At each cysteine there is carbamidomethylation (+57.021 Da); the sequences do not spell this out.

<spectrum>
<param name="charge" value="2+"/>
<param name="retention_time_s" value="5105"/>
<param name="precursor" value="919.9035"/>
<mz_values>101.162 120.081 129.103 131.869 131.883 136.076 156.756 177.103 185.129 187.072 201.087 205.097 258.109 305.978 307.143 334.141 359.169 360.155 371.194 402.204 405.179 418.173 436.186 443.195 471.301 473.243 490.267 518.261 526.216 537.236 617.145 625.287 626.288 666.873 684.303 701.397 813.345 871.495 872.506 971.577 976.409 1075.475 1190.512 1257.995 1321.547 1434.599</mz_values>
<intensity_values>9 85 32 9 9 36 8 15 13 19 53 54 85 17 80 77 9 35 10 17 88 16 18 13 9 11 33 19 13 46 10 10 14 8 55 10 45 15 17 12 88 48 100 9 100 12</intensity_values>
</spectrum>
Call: FGEALMDVYEFTECK (99%)
PTMs: only the fixed ones; Theoretical neutral mass: 1837.7903 Da; From protein: Spore-coat protein, manganese catalase (cotCB, Q189E4); Location: 173-187; Species: Clostridioides difficile; Neutral mass: 1837.792 Da; Order not fixed by the main ion series: F1-G2, C14-K15
Matched peaks: F immonium at 120.081; y1-18 at 129.103; Y immonium at 136.076; a2 at 177.103; internal AL at 185.129; internal GE at 187.072; internal EA at 201.087; b2 at 205.097; internal GEA at 258.109; y2 at 307.143; b3 at 334.141; internal GEAL at 371.194; b4 at 405.179; y3-18 at 418.173; y3 at 436.186; a5 at 490.267; b5 at 518.261; y4 at 537.236; y5 at 684.303; y6 at 813.345; y7 at 976.409; y8 at 1075.475; y9 at 1190.512; y10 at 1321.547

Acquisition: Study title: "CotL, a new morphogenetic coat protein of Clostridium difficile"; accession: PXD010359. The sample analysed here came from Clostridioides difficile 630. Conditions of this sample: strain: 630; material: spores; extract: total spore proteins, urea 8 M. The protein sample was treated with trypsin for digestion. Run on Q Exactive HF, fragmented with HCD.